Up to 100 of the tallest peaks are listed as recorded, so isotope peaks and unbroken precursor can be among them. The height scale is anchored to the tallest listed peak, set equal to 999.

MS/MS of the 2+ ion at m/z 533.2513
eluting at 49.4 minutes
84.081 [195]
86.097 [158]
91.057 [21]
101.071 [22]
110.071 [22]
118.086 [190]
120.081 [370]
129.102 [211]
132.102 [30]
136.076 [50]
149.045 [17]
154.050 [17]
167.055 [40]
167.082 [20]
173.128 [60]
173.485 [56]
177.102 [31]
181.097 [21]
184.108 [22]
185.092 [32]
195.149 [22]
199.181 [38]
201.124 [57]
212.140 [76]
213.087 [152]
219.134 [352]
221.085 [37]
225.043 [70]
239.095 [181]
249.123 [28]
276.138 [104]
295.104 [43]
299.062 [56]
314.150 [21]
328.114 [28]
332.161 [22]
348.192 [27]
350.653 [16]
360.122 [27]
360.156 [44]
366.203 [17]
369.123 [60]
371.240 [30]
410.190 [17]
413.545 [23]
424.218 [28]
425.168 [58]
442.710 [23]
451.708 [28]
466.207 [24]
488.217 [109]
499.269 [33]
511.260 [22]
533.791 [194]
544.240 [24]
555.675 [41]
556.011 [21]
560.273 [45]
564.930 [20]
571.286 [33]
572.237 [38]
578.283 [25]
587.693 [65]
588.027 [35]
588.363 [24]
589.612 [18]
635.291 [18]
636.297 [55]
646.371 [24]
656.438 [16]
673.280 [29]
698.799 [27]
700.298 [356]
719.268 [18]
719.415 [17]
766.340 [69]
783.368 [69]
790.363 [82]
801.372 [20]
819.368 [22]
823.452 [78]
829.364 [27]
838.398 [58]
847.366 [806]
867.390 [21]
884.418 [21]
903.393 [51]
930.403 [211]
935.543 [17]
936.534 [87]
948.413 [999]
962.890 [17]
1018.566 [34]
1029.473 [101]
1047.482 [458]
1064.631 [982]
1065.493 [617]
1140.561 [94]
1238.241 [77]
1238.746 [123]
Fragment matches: [(118.086, "y1"), (219.134, "y2"), (366.203, "y3"), (578.283, "y5"), (790.363, "y7"), (276.138, "b2"), (488.217, "b4"), (700.298, "b6"), (350.653, "b6^2"), (847.366, "b7"), (948.413, "b8"), (201.124, "y2-H2O"), (348.192, "y3-H2O"), (560.273, "y5-H2O"), (212.140, "b2-CH4SO"), (424.218, "b4-CH4SO"), (636.297, "b6-CH4SO"), (783.368, "b7-CH4SO"), (884.418, "b8-CH4SO"), (930.403, "b8-H2O"), (819.368, "a7"), (1065.493, "prec"), (185.092, "int(PD-CO)"), (213.087, "int(PD)"), (249.123, "int(FT)"), (328.114, "int(DPD)"), (360.122, "int(M(ox)PD)"), (360.156, "int(PDF)"), (425.168, "int(PDPD)"), (572.237, "int(PDPDF)"), (673.280, "int(PDPDFT)"), (84.081, "Imm-K-NH3"), (120.081, "Imm-F")]
Ranked matches:
  KM(ox)PDPDFTV [99%]
Calculated mass: 1064.4848 Da; Explained intensity: 54%; Bond coverage: 5 of 8; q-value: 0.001; Neutral mass: 1064.488 Da; Stretches of unproven order: K1-M2, P3-D4, P5-D6

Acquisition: Species of origin: Homo sapiens. Experimental condition: run type: fraction series; strain: SK-N-MC expressing HLA-A*02:01; material: cells; health: Ewing sarcoma; treatment: untreated; extract: HLA class I peptides (bb7.2 immunoprecipitation); fraction: 1. Enzyme field: none; sample not digested. Instrument = Orbitrap Fusion.